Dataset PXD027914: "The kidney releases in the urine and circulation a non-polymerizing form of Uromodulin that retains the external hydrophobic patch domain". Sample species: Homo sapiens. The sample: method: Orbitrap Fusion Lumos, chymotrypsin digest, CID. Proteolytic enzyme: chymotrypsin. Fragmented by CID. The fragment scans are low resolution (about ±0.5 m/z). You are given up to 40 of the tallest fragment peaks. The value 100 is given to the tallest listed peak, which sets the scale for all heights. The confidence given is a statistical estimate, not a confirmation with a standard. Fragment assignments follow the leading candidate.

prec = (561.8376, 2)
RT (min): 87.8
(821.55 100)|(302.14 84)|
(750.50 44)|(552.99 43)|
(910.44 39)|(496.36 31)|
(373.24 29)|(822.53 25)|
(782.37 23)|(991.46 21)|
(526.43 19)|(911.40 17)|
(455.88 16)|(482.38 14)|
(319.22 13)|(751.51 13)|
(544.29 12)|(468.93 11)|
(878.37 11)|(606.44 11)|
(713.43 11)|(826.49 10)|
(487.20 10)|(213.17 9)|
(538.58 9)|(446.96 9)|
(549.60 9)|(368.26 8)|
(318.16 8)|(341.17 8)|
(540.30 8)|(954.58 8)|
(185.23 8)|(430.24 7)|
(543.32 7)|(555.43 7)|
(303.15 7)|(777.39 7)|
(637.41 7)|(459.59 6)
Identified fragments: b8 (821.55); y2 (302.14); b7 (750.50); prec-H2O^2 (552.99); y3 (373.24); b8+i (822.53); y9^2 (526.43); b6^2 (319.22); b7+i (751.51); y6 (713.43); y7 (826.49); y8 (954.58); b6 (637.41)
Putative peptide: APQIKVIAPW
Confidence in the match: 0.99
Modifications: none
Chemical formula: C55H87N13O12
Theoretical neutral mass: 1121.6597 Da
Error: +0.8 ppm
Bonds covered: 7 of 9
Taxon: Homo sapiens
Neutral mass: 1121.661 Da